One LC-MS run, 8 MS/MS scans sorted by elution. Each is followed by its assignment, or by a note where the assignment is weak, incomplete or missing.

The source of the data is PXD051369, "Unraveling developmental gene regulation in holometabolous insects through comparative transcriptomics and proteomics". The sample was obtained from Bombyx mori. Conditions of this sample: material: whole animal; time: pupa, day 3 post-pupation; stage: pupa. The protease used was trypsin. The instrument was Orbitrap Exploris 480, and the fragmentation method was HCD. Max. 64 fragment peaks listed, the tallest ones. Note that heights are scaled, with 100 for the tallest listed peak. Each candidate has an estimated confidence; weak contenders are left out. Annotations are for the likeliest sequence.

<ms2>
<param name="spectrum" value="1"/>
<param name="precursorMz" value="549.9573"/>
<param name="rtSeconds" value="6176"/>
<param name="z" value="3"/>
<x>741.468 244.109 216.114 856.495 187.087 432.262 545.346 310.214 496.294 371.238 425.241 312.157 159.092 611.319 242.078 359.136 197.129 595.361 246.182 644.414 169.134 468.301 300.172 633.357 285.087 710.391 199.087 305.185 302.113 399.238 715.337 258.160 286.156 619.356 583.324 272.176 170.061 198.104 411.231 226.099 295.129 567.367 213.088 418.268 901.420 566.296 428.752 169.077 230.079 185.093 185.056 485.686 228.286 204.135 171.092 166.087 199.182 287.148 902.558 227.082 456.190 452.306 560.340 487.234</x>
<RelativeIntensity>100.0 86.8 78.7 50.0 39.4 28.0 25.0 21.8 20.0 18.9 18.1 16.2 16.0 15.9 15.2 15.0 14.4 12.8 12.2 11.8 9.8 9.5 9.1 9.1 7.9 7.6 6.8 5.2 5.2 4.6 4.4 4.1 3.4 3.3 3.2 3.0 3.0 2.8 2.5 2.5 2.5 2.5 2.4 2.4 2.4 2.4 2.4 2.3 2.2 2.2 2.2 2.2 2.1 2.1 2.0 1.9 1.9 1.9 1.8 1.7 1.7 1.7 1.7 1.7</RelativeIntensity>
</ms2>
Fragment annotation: 204.135 = y2 +GK, 305.185 = y3 +T, 418.268 = y4 +I, 633.357 = y6 +SQ, 487.234 = b4, 715.337 = b6 +LD, 901.420 = b7 +W, 159.092 = imm W
Possible identities: {"VSHYLDWISQITGK picked at isotope +1": "75%", "something else": "25%"}

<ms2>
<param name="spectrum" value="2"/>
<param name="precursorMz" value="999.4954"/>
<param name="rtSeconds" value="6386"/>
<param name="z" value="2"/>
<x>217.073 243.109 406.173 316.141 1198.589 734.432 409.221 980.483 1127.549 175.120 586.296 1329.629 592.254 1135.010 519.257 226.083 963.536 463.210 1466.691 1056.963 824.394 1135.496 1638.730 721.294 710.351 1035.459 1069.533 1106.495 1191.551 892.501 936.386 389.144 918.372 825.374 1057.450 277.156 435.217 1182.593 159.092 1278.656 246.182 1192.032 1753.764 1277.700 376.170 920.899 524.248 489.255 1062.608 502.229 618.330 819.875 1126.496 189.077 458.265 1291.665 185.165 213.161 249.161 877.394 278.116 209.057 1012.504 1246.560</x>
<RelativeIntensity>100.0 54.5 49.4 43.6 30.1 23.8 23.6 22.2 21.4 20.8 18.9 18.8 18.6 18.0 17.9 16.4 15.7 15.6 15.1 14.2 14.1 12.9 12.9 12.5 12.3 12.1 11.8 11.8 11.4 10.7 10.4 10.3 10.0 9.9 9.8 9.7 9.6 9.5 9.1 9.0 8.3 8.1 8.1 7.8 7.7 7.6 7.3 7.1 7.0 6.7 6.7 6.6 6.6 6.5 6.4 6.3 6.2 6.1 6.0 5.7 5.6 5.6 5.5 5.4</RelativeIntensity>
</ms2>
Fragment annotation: no ion series assigned
Possible identities: unidentified

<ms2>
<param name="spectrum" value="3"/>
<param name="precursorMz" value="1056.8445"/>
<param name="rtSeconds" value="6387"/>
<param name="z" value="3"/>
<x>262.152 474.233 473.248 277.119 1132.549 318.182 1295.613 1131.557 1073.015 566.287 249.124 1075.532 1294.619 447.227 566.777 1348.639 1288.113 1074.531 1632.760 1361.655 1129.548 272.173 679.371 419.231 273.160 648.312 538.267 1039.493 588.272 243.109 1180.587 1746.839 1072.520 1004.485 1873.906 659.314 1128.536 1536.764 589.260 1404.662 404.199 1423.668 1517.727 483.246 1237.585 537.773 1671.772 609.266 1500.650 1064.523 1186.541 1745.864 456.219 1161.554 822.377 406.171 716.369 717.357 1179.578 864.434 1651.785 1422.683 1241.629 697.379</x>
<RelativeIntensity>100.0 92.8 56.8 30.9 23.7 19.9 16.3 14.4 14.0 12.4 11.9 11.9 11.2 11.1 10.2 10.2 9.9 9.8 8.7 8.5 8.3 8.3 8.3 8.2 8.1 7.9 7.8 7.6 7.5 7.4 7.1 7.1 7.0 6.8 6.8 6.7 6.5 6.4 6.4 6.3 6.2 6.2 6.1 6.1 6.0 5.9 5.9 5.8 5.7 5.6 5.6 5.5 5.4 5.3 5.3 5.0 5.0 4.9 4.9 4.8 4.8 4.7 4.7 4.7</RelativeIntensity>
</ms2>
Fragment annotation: 262.152 = y2 +SR, 474.233 = y4 +PN[Deamidated], 589.260 = y5 +D, 717.357 = y6 +K, 864.434 = y7 +F, 1075.532 = y9 +PN, 538.267 = y9++, 1132.549 = y10 +G, 566.777 = y10++, 1295.613 = y11 +Y, 648.312 = y11++, 1423.668 = y12 +Q, 1536.764 = y13 +L, 1651.785 = y14 +D, 1004.485 = y17++ +NEI, 1073.015 = y18++ +H, 1129.548 = y19++ +I, 1237.585 = y21++ +DT, 1288.113 = y22++ +T, 1361.655 = y23++ +F, 318.182 = b3 +GIF, 447.227 = b4 +E, 1161.554 = b10, 1404.662 = b12 +NE, 1517.727 = b13 +I, 1632.760 = b14 +D, 1745.864 = b15 +L, 1873.906 = b16 +Q, 456.219 = y4-H2O, 1746.839 = y15-H2O, 419.231 = a4, 249.124 = int FT, 277.119 = int FE
Possible identities: {"GIFEFTDTIHNEIDLQYGPNFKDPN[Deamidated]SR": "90%"}
Precursor error: +8.9 ppm

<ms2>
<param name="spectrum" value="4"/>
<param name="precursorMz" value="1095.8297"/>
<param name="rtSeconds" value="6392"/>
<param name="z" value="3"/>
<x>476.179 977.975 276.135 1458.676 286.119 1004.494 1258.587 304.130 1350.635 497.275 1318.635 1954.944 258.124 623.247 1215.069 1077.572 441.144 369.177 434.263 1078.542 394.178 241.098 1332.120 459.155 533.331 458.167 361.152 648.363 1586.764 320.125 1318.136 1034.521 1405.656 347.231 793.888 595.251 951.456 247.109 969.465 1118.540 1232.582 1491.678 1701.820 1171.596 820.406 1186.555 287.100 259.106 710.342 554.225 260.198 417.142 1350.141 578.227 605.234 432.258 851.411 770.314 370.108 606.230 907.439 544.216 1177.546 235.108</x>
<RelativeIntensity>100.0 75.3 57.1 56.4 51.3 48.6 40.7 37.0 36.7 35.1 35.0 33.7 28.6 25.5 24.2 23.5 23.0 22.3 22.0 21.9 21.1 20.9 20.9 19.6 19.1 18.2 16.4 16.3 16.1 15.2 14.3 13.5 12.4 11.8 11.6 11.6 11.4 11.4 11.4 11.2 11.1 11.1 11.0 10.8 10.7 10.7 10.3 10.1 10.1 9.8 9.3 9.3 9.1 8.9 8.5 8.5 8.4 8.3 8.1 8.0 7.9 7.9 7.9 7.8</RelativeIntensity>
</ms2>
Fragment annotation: 260.198 = y2 +LK, 347.231 = y3 +S, 434.263 = y4 +S, 533.331 = y5 +V, 648.363 = y6 +D, 820.406 = y8 +GD, 907.439 = y9 +S, 1004.494 = y10 +P, 1118.540 = y11 +N, 1232.582 = y12 +N, 1458.676 = y14 +PE, 1586.764 = y15 +K, 793.888 = y15++, 851.411 = y16++ +D, 1954.944 = y19 +PGV, 977.975 = y19++, 1034.521 = y20++ +L, 1186.555 = y23++ +GSC[Carbamidomethyl], 1215.069 = y24++ +G, 1258.587 = y25++ +S, 1332.120 = y26++ +F, 1405.656 = y27++ +F, 1491.678 = y29++ +GD, 304.130 = b2 +[Acetyl]-NF, 361.152 = b3 +G, 476.179 = b4 +D, 623.247 = b5 +F, 770.314 = b6 +F, 969.465 = y19-NH3++, 1177.546 = y23-H2O++, 286.119 = b2-H2O, 287.100 = b2-NH3, 458.167 = b4-H2O, 459.155 = b4-NH3, 605.234 = b5-H2O, 276.135 = a2, 595.251 = a5, 235.108 = int FS, 320.125 = int FGD, 369.177 = int PGVD, 497.275 = int PGVDK
Possible identities: {"[Acetyl]-NFGDFFSGGSC[Carbamidomethyl]LPGVDKPENNPSGDDVSSLK": "75%", "something else": "25%"}

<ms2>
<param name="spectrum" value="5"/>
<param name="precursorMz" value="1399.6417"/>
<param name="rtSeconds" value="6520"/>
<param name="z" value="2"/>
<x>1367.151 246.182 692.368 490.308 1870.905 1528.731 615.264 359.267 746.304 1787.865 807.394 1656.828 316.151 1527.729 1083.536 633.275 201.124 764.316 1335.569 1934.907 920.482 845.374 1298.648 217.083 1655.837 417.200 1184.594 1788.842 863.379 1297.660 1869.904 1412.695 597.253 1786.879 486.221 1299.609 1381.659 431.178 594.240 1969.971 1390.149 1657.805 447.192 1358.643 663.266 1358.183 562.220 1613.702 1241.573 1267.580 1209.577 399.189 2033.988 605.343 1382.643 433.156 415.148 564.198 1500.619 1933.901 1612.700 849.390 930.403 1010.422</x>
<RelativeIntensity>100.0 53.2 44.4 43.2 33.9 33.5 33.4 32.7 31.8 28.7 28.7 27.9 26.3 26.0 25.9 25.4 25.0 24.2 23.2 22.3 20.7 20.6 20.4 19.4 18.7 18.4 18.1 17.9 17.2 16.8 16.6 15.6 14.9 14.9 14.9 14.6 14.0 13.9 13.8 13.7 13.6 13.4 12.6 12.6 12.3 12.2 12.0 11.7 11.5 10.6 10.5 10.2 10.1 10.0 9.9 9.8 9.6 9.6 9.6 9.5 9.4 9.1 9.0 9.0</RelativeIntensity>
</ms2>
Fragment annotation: 246.182 = y2 +VK, 359.267 = y3 +L, 490.308 = y4 +M, 692.368 = y6 +SD, 807.394 = y7 +D, 920.482 = y8 +L, 1083.536 = y9 +Y, 1184.594 = y10 +T, 1412.695 = y12 +DL, 1527.729 = y13 +D, 1655.837 = y14 +K, 1786.879 = y15 +M, 1933.901 = y16 +M[Oxidation], 201.124 = b2 +TV, 316.151 = b3 +D, 417.200 = b4 +T, 633.275 = b6 +SE, 764.316 = b7 +M, 863.379 = b8 +V, 1010.422 = b9 +M[Oxidation], 1612.700 = b14, 1869.904 = y16-CH4SO, 399.189 = b4-H2O, 486.221 = b5-H2O, 615.264 = b6-H2O, 746.304 = b7-H2O, 845.374 = b8-H2O, 930.403 = b16-NH3++, 217.083 = int DT, 431.178 = int LDSD, 433.156 = int DTSE, 447.192 = int SEMV, 1528.731 = y13 iso1, 1613.702 = b14 iso1, 1656.828 = y14 iso1, 1870.905 = y16-CH4SO iso1, 1934.907 = y16 iso1
Possible identities: {"TVDTSEMVM[Oxidation]MKDDLTYLDSDMLVK picked at isotope +2": "98%"}

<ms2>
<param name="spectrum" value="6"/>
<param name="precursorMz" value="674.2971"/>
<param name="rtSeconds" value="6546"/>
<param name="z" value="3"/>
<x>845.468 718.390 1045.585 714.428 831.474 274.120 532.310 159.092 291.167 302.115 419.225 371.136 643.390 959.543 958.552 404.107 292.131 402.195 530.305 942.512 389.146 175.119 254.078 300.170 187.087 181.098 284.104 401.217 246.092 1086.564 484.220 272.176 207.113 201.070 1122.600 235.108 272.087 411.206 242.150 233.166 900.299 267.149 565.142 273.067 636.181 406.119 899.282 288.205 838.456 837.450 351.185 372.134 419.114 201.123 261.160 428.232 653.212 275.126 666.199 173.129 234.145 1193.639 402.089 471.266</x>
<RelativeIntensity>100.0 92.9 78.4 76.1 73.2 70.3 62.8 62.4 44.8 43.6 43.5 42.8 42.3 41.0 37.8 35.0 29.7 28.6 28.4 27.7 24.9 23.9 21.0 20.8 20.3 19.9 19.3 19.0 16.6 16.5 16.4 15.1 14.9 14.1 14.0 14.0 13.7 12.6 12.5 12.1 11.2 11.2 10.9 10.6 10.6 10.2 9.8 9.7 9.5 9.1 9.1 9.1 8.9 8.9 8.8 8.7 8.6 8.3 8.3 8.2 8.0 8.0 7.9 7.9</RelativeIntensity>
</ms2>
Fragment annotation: no ion series assigned
Possible identities: unassigned

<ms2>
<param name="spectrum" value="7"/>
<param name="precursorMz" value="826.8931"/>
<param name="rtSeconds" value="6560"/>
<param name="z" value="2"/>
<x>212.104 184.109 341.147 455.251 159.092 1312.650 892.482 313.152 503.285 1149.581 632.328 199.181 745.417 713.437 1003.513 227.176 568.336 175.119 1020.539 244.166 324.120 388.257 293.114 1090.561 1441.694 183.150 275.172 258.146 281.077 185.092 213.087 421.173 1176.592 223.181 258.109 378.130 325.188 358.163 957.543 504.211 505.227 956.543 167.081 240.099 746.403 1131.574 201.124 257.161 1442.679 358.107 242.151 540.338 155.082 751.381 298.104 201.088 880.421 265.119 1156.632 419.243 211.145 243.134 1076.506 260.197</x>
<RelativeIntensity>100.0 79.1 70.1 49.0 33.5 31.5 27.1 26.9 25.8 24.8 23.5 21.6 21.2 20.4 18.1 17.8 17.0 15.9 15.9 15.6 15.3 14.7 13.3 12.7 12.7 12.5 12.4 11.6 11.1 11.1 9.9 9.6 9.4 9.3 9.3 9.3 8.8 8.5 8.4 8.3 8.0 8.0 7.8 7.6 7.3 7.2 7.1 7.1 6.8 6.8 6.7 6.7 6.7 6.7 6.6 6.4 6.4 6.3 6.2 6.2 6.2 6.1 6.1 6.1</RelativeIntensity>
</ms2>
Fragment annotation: 275.172 = y2 +QK, 388.257 = y3 +L, 503.285 = y4 +D, 632.328 = y5 +E, 745.417 = y6 +L, 892.482 = y7 +F, 1020.539 = y8 +Q, 1149.581 = y9 +E, 1312.650 = y10 +Y, 1441.694 = y11 +E, 212.104 = b2 +[Delta:H(2)C(2)]-NA, 341.147 = b3 +E, 504.211 = b4 +Y, 257.161 = y2-H2O, 258.146 = y2-NH3, 1003.513 = y8-NH3, 1131.574 = y9-H2O, 324.120 = b3-NH3, 184.109 = a2, 313.152 = a3, 201.088 = int AE, 240.099 = int EQ-H2O, 242.151 = int LQ, 243.134 = int LE, 258.109 = int EQ, 265.119 = int EY-CO, 293.114 = int EY, 358.163 = int LED, 421.173 = int YEQ
Possible identities: {"[Delta:H(2)C(2)]-NAEYEQFLEDLQK": "85%", "something else": "15%"}
Precursor error: -0.8 ppm
Taxon: Bombyx mori

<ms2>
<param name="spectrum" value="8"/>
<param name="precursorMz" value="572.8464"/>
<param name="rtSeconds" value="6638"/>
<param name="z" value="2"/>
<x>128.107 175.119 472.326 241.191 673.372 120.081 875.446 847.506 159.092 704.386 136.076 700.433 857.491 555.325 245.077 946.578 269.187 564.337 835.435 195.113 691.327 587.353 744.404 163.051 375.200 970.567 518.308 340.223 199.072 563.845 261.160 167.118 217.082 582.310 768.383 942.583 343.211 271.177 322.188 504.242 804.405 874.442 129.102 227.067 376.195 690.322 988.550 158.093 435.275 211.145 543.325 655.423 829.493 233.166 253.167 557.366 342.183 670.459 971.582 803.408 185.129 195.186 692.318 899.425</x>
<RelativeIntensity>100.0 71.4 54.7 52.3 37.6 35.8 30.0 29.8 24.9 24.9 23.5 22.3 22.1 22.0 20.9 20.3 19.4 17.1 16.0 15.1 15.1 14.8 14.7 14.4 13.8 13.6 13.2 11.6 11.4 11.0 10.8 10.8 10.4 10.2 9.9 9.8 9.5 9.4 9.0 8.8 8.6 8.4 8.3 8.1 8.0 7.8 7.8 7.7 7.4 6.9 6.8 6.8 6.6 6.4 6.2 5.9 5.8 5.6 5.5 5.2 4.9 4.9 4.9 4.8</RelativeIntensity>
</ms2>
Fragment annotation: 175.119 = y1 +R, 472.326 = y4 +ALL, 587.353 = y5 +D, 700.433 = y6 +L, 847.506 = y7 +F, 946.578 = y8 +V, 673.372 = b5, 744.404 = b6 +A, 857.491 = b7 +L, 970.567 = b8 +L, 158.093 = y1-NH3, 271.177 = y2-NH3, 829.493 = y7-H2O, 942.583 = a8, 563.845 = prec-H2O++, 564.337 = prec-NH3++, 120.081 = imm F
Possible identities: {"[Acetyl]-RVFLDALLR": "85%", "something else": "15%"}
Precursor error: +1.6 ppm